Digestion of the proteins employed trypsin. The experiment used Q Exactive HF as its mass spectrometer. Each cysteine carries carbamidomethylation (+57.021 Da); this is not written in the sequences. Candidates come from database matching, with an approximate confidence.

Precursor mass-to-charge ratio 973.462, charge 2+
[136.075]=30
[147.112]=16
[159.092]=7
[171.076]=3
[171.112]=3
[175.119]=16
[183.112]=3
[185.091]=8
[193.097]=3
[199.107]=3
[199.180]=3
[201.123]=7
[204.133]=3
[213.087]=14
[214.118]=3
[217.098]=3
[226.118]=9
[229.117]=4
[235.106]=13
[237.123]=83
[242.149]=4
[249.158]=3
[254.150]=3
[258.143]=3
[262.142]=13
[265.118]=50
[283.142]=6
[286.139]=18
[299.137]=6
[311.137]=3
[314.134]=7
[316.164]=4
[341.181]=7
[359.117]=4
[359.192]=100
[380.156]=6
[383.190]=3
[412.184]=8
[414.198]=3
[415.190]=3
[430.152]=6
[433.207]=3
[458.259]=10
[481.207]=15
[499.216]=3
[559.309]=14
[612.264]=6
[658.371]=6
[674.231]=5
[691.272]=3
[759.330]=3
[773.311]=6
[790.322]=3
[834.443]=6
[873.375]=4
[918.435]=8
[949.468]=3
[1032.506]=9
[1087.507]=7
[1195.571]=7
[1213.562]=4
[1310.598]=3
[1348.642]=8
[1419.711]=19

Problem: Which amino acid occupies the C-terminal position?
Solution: Residue: lysine (K).

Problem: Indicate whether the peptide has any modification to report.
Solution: None.

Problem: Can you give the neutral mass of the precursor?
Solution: Take the m/z, subtract 1.00728, multiply what remains by 2, and you get 1944.909 Da.

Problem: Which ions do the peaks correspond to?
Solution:
* 136.075 = imm. Y
* 147.112 = y1+
* 171.112 = int AV
* 183.112 = int VT-H2O
* 185.091 = int PD-CO
* 201.123 = int VT
* 213.087 = int PD
* 214.118 = int VN
* 217.098 = int FS-H2O
* 235.106 = int FS
* 237.123 = a2+
* 262.142 = y2+
* 265.118 = b2+
* 283.142 = int YF-CO
* 311.137 = int YF
* 341.181 = y3-H2O+
* 359.117 = int NDE
* 359.192 = y3+
* 412.184 = b3+
* 430.152 = int NDEA
* 458.259 = y4+
* 481.207 = b4-H2O+
* 499.216 = b4+
* 559.309 = y5+
* 658.371 = y6+
* 1087.507 = y10+
* 1348.642 = y12+

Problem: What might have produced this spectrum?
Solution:
1. TYFSVNFNDEAVTVPDK - confident, 99%

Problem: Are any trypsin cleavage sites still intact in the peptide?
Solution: None present.

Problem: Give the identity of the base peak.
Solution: The ion y3+ accounts for m/z 359.192: the last 3 residues (PDK), charge 1+.

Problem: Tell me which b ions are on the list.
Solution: b2, b3 and b4.

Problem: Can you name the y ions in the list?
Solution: y1, y2, y3, y4, y5, y6, y10 and y12.